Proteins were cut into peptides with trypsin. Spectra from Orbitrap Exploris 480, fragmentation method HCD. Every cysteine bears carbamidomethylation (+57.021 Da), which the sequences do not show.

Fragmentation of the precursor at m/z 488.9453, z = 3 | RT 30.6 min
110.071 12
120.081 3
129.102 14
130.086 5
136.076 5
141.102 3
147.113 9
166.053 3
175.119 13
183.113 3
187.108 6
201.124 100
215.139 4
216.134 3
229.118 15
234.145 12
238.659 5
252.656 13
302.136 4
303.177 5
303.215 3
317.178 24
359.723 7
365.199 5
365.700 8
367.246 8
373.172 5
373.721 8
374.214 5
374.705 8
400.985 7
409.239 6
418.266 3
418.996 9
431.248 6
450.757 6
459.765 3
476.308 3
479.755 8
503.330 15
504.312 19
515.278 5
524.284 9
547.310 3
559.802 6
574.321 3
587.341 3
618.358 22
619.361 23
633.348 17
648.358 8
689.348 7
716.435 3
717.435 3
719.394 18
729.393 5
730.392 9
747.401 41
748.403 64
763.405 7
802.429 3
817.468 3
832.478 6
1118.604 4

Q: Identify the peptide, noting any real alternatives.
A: RPIHEIATEAISK
Assignment confidence: very strong

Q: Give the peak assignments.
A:
- y1, 147.113
- y2, 234.145
- y4, 418.266
- y5, 547.310
- y6, 648.358
- y7, 719.394
- y8, 832.478
- b3, 367.246
- b4^2, 252.656
- b5, 633.348
- b5^2, 317.178
- b6^2, 373.721
- b7, 817.468
- b7^2, 409.239
- b8^2, 459.765
- b9^2, 524.284
- b10, 1118.604
- b10^2, 559.802
- y1-H2O, 129.102
- y1-NH3, 130.086
- y2-H2O, 216.134
- y4-NH3^2, 201.124
- b3-H2O^2, 175.119
- b8-H2O^2, 450.757
- b9-H2O^2, 515.278
- internal ATE, 302.136
- internal ATEA, 373.172
- immonium H, 110.071

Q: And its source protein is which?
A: Vitellogenin 2 (vtg2, Q1MTC4), residues 459 to 471; number of other genes with the same peptide: 3.

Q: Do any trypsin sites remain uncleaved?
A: Missed cleavages: none.

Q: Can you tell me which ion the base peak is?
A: The peak at m/z 201.124 comes from y4-NH3^2, that is, the last 4 residues (AISK), charge 2+ after loss of ammonia.